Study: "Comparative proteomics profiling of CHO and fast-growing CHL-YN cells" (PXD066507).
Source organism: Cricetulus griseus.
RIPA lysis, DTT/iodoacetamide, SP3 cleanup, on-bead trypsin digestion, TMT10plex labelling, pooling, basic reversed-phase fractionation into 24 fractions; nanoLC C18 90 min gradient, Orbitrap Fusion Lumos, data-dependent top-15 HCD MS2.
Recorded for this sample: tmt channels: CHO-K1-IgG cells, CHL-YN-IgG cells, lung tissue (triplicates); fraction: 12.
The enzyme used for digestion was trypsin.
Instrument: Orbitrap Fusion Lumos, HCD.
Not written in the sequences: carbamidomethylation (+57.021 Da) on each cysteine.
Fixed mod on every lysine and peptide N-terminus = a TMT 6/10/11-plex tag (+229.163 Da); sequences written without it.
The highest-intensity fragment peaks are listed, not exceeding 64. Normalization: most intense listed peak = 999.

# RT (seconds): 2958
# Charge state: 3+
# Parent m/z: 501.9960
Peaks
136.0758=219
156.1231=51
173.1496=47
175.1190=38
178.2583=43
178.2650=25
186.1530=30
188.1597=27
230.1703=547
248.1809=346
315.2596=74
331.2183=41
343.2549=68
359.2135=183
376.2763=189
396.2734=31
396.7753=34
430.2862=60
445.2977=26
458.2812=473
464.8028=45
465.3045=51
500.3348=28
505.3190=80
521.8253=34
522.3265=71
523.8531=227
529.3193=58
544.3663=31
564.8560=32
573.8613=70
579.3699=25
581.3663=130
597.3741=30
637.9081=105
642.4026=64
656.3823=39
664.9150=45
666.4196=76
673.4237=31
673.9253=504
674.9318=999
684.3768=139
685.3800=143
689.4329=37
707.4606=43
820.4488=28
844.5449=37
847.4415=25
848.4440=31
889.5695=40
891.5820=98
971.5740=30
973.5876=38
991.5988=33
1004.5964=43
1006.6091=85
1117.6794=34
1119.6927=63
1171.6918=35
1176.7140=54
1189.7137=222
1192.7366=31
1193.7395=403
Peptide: IDALKEK
Conf.: 0.65
Competing matches: LDALKEK (prob. 0.30)
Ions assigned, assuming the first:
* 230.1703 = cleaved tag
* 315.2596 = a1
* 343.2549 = b1
* 376.2763 = y1
* 430.2862 = a2
* 458.2812 = b2
* 500.3348 = b5(2+)
* 505.3190 = y2
* 523.8531 = y5(2+)
* 529.3193 = b3
* 564.8560 = b6(2+)
* 581.3663 = y6(2+)
* 642.4026 = b4